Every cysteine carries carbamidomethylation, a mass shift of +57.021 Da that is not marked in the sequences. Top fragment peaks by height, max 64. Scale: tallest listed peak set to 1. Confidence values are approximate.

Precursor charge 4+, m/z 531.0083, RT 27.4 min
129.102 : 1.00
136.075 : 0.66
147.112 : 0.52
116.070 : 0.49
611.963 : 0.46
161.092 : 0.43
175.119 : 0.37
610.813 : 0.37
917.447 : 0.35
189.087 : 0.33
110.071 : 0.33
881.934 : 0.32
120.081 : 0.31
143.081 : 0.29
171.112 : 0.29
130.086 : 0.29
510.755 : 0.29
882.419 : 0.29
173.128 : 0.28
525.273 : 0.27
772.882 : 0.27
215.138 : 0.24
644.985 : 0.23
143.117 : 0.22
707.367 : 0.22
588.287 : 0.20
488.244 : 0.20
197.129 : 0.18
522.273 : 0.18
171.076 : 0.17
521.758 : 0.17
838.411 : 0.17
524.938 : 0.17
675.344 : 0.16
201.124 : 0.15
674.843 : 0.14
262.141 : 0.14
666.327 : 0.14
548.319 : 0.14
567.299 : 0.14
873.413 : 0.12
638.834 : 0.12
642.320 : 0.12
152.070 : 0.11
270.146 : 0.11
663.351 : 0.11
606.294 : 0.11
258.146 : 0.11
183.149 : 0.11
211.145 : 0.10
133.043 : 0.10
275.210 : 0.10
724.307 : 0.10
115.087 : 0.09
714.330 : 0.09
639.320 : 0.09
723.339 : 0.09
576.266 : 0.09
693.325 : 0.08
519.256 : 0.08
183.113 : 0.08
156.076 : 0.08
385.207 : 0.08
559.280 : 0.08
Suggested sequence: STVASMMHRQETVDCLKK
Probability: 90%
Modified residues: only the fixed ones | Theoretical neutral mass: 2120.0177 Da | Precursor error: -6.4 ppm | Cleavages seen: 11 of 17 | Neutral mass: 2120.004 Da | Residues the ladder does not order: S1-T2, R9-V13, C15-L16
Interpreted peaks:
110.071 → imm. H
129.102 → y1-H2O
130.086 → y1-NH3
133.043 → imm. C(cam)
147.112 → y1
161.092 → a2
171.076 → b2-H2O
189.087 → b2
258.146 → int VAS
270.146 → b3-H2O
275.210 → y2
488.244 → y8-NH3++
548.319 → y4
559.280 → y13+++
588.287 → y14+++
611.963 → y15+++
638.834 → y10++
644.985 → y16+++
663.351 → y5
707.367 → y11++
772.882 → y12++
838.411 → y13++
873.413 → y14-NH3++
881.934 → y14++
917.447 → y15++

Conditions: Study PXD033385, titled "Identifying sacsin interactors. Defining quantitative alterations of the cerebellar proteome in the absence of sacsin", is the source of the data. Species listed for the study: Homo sapiens and Mus musculus. Sample conditions: strain: C57BL/6; material: cerebellum; genotype: wild type; extract: whole tissue lysate (8 M urea); method: Orbitrap Exploris 480. The enzyme used for digestion was trypsin. Ion dissociation was performed by HCD.